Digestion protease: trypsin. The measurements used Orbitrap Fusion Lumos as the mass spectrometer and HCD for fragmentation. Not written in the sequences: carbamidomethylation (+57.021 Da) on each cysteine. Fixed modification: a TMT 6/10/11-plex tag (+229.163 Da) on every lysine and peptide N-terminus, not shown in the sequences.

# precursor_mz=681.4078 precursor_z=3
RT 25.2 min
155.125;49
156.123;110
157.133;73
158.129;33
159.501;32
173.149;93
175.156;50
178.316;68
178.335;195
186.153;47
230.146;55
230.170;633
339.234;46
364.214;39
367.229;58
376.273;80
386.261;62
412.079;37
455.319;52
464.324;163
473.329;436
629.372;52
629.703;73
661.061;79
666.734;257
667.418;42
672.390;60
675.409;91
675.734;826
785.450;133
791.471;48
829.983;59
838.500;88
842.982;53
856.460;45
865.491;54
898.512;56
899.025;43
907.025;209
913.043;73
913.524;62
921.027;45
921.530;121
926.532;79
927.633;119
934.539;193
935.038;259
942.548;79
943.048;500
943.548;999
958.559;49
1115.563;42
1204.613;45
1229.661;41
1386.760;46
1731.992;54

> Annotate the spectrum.
376.27 -> y1 +K | 473.33 -> y2 +P | 927.63 -> y4 +PK | 464.32 -> y4^2+ | 838.50 -> y11^2+ | 367.23 -> b1 +H | 364.21 -> b4^2+ +GFR | 856.46 -> b5 +E | 1115.56 -> b8 +GTT | 785.45 -> b10^2+ +PK | 455.32 -> y2-H2O | 829.98 -> y11-NH3^2+ | 339.23 -> a1 | 675.41 -> prec-H2O^3+ | 675.73 -> prec-NH3^3+ | 230.17 -> whole tag

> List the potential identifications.
1. HGFREGTTPKPK (high, 99%)

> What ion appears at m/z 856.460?
Peak m/z 856.460 -> b5: the first 5 residues (HGFRE), charge 1+.